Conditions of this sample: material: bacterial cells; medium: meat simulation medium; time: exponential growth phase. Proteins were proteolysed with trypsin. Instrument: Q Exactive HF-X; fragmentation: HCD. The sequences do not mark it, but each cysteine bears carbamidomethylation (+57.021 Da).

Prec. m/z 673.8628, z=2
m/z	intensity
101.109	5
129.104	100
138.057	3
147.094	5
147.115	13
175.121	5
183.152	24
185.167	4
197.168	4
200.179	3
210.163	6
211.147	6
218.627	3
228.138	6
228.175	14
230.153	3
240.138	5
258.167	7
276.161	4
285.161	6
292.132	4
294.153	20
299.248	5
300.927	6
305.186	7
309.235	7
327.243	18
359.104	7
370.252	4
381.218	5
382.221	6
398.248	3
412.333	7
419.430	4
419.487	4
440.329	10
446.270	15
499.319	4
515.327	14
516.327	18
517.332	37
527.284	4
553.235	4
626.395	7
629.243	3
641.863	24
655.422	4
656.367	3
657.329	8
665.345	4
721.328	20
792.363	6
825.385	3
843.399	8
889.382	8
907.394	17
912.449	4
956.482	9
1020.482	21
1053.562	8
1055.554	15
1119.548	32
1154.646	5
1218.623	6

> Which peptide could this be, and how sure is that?
  KVVIS[Formyl]APASGDM[Oxidation]K (confidence 90%)

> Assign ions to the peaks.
{"y_1-H2O": 129.104, "y_11": 1119.548, "precursor-CH4SO 2+": 641.863, "y_10": 1020.482, "y_2": 294.153, "y_7": 721.328, "b_3": 327.243, "y_9": 907.394, "y_11-CH4SO": 1055.554, "b_2": 228.175, "y_1": 147.115, "b_4": 440.329, "y_10-CH4SO": 956.482, "b_11": 1053.562, "y_9-H2O": 889.382, "y_7-CH4SO": 657.329, "y_9-CH4SO": 843.399, "a_4": 412.333, "b_6-NH3 2+": 305.186, "b_3-H2O": 309.235, "b_6": 626.395, "b_2-H2O": 210.163, "y_8": 792.363, "y_12": 1218.623, "b_2-NH3": 211.147, "a_1": 101.109, "int. APA": 240.138, "a_3": 299.248, "b_11 2+": 527.284, "precursor-NH3 2+": 665.345, "y_5": 553.235, "a_2": 200.179, "y_2-CH4SO": 230.153}

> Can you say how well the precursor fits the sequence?
Theory gives m/z 673.8529; the error is then +14.8 ppm.

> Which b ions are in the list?
b2, b3, b4, b6 and b11.

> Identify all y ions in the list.
y1, y2, y5, y7, y8, y9, y10, y11 and y12.